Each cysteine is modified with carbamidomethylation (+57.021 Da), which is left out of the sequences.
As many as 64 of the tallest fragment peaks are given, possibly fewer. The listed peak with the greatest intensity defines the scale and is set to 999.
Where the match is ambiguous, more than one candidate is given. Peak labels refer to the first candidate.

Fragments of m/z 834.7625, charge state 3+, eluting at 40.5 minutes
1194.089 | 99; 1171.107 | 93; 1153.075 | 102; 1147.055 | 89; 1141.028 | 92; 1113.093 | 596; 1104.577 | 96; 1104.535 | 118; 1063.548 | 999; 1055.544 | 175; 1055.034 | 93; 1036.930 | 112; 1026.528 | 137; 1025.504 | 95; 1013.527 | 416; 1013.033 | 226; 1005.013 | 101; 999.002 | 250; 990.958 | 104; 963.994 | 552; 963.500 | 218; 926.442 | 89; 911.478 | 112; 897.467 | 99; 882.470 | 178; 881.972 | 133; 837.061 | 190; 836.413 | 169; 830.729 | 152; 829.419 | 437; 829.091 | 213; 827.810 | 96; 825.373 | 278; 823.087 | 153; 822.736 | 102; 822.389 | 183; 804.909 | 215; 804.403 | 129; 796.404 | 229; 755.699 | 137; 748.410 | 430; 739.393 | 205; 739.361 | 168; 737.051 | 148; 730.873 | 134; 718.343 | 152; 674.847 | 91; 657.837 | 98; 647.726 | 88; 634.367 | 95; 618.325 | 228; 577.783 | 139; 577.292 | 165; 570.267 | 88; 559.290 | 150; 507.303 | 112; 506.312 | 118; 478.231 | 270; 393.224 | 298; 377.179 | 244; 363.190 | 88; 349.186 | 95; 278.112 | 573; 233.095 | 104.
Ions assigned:
393.224,y3
506.312,y4
634.367,y5
748.410,y6
911.478,y7
1025.504,y8
577.783,y9++
881.972,y14++
963.500,y15++
1013.033,y16++
1063.548,y17++
1113.093,y18++
278.112,b2
377.179,b3
478.231,b4
577.292,b5
618.325,b10++
739.393,b12++
796.404,b13++
999.002,b16++
1055.544,b17++
1055.034,y17-NH3++
1104.577,y18-NH3++
559.290,b5-H2O
1104.535,b9-H2O
730.873,b12-NH3++
926.442,b15-NH3++
349.186,a3
829.091,precursor-NH3+++
829.419,precursor-NH3+++ isotope
882.470,y14++ isotope
1013.527,y16++ isotope
Proposed peptide: YNVTVYRPELIENYNQIFAR
Confidence: almost certain
Theoretical neutral mass: 2501.2703 Da
Share of listed intensity explained: 63%
Bonds covered: 13 of 19
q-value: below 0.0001

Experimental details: Sample organism: Flavobacterium sp. F52. The sample: strain: DSM2064 (UW101); material: whole cells; medium: minimal A medium with xyloglucan. Protease: trypsin. Instrument | Orbitrap Fusion.